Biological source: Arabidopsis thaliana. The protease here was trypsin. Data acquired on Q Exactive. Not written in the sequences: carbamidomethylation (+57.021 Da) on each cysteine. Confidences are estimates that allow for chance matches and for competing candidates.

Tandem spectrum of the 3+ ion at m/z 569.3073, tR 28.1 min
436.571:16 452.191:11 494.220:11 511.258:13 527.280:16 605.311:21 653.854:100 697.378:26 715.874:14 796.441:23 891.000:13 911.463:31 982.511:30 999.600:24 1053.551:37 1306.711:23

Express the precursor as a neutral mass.
1704.900 Da [(m/z − 1.00728) × 3].

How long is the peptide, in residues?
It has 17 residues.

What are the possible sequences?
IANTPGVAADVGHINTR
How sure: 99%
Next best: none

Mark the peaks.
m/z 697.378: y6
m/z 796.441: y7
m/z 911.463: y8
m/z 982.511: y9
m/z 1053.551: y10
m/z 527.280: y10++
m/z 605.311: y12++
m/z 1306.711: y13
m/z 653.854: y13++
m/z 715.874: b15++